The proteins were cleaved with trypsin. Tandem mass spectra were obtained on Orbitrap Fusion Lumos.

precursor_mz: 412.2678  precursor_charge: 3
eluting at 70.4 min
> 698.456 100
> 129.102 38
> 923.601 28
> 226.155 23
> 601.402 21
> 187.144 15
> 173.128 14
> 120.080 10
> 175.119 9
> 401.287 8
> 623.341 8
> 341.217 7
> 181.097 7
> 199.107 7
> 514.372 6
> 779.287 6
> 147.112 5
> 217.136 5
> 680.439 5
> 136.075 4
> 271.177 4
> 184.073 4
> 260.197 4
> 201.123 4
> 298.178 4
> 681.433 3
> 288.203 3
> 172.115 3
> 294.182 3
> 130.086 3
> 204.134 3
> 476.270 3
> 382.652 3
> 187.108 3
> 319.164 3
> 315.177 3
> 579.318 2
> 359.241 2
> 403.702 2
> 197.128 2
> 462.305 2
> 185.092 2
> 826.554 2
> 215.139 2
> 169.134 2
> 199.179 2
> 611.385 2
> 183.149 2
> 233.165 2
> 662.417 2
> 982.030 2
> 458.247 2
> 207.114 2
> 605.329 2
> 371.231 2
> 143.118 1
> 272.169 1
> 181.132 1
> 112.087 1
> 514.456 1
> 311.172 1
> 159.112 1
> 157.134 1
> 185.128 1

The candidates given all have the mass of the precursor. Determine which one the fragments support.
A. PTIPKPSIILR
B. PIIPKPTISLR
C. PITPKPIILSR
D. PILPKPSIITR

It's A: PTIPKPSIILR. b and y ions matched: 10 for A, 2 for B, 6 for C and 1 for D.

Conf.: 0.99
Ion assignments:
112.087  imm R-NH3
173.128  int(SI-CO)
175.119  y(1)
181.097  b(2)-H2O
185.092  int(PS)
187.144  int(TI-CO)
197.128  int(TI-H2O)
199.107  b(2)
201.123  int(SI)
215.139  int(TI)
226.155  int(PK)
271.177  y(2)-NH3
288.203  y(2)
294.182  b(3)-H2O
298.178  int(PSI)
341.217  y(6)-NH3++
401.287  y(3)
462.305  y(8)++
514.372  y(4)
601.402  y(5)
680.439  y(6)-H2O
681.433  y(6)-NH3
698.456  y(6)
826.554  y(7)
923.601  y(8)